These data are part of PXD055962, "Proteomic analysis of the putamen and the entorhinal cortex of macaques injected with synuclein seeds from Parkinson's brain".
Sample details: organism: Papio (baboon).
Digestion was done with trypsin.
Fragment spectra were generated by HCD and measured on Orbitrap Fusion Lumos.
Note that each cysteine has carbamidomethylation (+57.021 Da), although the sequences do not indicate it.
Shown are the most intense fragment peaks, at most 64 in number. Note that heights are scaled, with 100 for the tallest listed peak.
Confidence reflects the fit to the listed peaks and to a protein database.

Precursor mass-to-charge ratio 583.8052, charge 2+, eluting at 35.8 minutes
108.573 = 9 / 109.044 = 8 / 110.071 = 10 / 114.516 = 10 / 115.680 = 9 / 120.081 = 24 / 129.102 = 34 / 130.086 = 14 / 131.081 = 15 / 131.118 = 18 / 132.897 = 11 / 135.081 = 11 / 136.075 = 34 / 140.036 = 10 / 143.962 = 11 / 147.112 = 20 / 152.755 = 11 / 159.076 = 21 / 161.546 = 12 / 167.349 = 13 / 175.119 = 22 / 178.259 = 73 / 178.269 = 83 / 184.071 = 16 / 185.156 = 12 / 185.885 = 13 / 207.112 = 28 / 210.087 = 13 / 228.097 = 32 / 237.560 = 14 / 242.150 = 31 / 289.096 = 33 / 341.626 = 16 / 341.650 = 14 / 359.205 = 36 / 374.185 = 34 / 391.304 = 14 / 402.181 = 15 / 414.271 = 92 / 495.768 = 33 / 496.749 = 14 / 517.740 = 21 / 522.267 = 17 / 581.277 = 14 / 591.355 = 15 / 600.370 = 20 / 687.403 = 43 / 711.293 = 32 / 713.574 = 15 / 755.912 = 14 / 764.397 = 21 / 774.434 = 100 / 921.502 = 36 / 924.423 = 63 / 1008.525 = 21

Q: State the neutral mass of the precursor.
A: 1165.596 Da, where the mass equals 2 times (m/z − 1.00728).

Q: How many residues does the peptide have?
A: The peptide is 12 residues long.

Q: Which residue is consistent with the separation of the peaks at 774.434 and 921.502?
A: The two peaks differ by 147.068; this matches phenylalanine (F), residue mass 147.068.

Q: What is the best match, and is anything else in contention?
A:
1. ASSFSSSVPAVK [0.99]

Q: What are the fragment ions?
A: 774.43 is y8; 414.27 is y4; 687.40 is y7; 921.50 is y9; 129.10 is y1-H2O; 495.77 is y10-H2O++; 228.10 is b3-H2O; 120.08 is imm. F; 1008.53 is y10; 159.08 is b2; 600.37 is y6; 147.11 is y1; 131.08 is a2; 130.09 is y1-NH3

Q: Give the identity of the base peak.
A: The peak at m/z 774.434 is the ion y8, which here means the last 8 residues (SSSVPAVK), charge 1+.

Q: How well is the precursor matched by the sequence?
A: The error is -1.8 ppm, given a calculated m/z of 583.8062.